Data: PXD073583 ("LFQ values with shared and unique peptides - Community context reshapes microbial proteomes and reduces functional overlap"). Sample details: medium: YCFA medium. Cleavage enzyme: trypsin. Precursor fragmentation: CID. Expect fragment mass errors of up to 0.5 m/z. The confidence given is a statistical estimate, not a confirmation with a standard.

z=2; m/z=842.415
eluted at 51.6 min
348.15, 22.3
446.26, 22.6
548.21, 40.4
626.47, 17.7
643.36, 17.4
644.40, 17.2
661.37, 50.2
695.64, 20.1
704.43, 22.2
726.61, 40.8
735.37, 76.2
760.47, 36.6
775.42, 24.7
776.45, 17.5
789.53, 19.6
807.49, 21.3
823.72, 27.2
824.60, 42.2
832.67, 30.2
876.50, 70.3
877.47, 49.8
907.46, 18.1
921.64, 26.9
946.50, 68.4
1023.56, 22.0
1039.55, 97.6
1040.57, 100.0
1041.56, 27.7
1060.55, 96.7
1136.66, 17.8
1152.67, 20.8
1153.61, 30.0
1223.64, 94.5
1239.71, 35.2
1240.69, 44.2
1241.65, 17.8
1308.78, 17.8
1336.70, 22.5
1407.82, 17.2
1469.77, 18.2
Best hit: FEALYNGEVINTGEK
Probability correct: 99%
Not ruled out: none found
Modifications: none | Calculated monoisotopic mass: 1682.8152 Da | Matched intensity: 37% | Bonds covered: 8 of 14 | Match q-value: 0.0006 | Protein match: Glucose-6-phosphate isomerase (pgi, A0A1M5WR47) | Protein positions: 79-93 | Taxon: Butyrivibrio fibrisolvens | Residues the ladder does not order: F1-E2, G7-E8, N11-K15
Fragment matches: 348.15 = b3, 548.21 = y5, 643.36 = y6-H2O, 661.37 = y6, 704.43 = y13^2+, 760.47 = y7, 907.46 = b8-NH3, 946.50 = y9, 1023.56 = b9, 1060.55 = y10, 1136.66 = b10, 1223.64 = y11, 1336.70 = y12, 1407.82 = y13